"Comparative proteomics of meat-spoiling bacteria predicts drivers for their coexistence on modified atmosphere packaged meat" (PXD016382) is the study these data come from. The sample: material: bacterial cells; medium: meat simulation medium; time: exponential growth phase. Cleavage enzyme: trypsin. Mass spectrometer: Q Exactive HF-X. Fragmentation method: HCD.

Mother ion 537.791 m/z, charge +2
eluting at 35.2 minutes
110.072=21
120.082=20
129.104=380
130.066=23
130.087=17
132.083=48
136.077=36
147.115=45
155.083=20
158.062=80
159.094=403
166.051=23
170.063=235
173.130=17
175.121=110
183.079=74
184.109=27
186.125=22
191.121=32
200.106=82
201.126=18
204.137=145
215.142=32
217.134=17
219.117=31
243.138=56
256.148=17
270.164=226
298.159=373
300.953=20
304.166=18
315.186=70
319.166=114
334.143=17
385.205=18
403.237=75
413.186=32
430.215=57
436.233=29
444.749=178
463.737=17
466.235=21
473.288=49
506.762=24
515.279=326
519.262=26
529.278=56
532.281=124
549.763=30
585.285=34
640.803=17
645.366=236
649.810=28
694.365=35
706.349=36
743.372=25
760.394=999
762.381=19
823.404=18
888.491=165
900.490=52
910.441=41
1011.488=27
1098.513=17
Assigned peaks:
m/z 175.121: y(1) +R
m/z 304.166: y(2) +E
m/z 403.237: y(3) +V
m/z 532.281: y(4) +E
m/z 645.366: y(5) +I
m/z 760.394: y(6) +D
m/z 888.491: y(7) +K
m/z 444.749: y(7)++
m/z 315.186: b(2) +WK
m/z 430.215: b(3) +D
m/z 743.372: y(6)-NH3
m/z 436.233: y(7)-NH3++
m/z 298.159: b(2)-NH3
m/z 413.186: b(3)-NH3
m/z 529.278: precursor-NH3++
m/z 215.142: int(IE-CO)
m/z 243.138: int(IE)
m/z 159.094: Imm-W
First choice: WKDIEVER (prob. 0.99)
Calculated monoisotopic mass: 1073.5506 Da
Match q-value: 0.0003
Precursor neutral mass: 1073.567 Da
Stretches of unproven order: none
Likely also present: AQLEASTSEFDREK (3+), giving y(1) 147.115, b(2) 200.106, y(5) 694.365, y(6) 823.404, y(7) 910.441, y(8) 1011.488